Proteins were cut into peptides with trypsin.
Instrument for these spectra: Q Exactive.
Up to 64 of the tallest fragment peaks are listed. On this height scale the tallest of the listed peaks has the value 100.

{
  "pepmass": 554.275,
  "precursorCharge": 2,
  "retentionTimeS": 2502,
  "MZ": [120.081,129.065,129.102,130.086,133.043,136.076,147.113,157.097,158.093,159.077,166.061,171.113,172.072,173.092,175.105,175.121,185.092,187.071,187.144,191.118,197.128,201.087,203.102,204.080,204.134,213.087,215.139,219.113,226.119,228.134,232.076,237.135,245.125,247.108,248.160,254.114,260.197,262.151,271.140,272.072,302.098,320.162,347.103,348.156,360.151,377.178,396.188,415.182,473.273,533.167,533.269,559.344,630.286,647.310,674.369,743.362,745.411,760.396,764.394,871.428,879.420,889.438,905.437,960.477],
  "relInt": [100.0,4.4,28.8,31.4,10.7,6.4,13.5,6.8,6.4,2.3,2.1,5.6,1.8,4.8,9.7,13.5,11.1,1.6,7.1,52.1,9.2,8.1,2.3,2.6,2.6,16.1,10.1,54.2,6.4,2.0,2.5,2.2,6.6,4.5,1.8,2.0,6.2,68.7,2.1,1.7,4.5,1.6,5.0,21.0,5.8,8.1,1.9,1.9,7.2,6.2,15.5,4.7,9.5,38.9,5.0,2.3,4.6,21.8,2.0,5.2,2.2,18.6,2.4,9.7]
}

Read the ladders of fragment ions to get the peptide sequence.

With m/z 554.275 and charge 2+, the precursor has a neutral mass of 1106.535 Da.

y-ion series, C-terminus onward, starting at 19.018 (water plus a proton):
y1 175.121: +156.103 = R
y2 262.151: +87.030 = S
y3 377.178: +115.027 = D
y(n) 533.269: +156.091 = possibly R, or G + V (order not shown)
y(n) 647.310: +114.041 = N
y(n) 760.396: +113.086 = L/I
y(n) 889.438: +129.042 = E
y(n) 960.477: +71.039 = A
From the last y ion to the intact peptide (MH+): 147.07 = F

b ladder (N-terminus first), start = proton (1.007):
b2 219.113: +218.106 = possibly A + F (order not shown)
b3 348.156: +129.043 = E

Reading, N- to C-terminus: FAELN<156.091>DSR (unresolved stretches are given as masses). L = Leu or Ile.

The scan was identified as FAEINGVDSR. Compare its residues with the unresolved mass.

156.091 = GV (calculated 156.090)
Whole peptide: calculated 1106.536 Da, measured 1106.535.

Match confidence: secure, 99%
Assigned peaks: immonium F = 120.081 | int(GV-CO) = 129.102 | int(GV) = 157.097 | y1-NH3 = 158.093 | int(NG) = 172.072 | int(AE-CO) = 173.092 | y1 = 175.121 | a2 = 191.118 | int(AE) = 201.087 | b2 = 219.113 | int(IN) = 228.134 | y2-NH3 = 245.125 | y2 = 262.151 | int(NGV) = 271.140 | a3 = 320.162 | b3 = 348.156 | y3-NH3 = 360.151 | y3 = 377.178 | y5 = 533.269 | y6-NH3 = 630.286 | y6 = 647.310 | y7-NH3 = 743.362 | y7 = 760.396 | y8-H2O = 871.428 | y8 = 889.438 | y9 = 960.477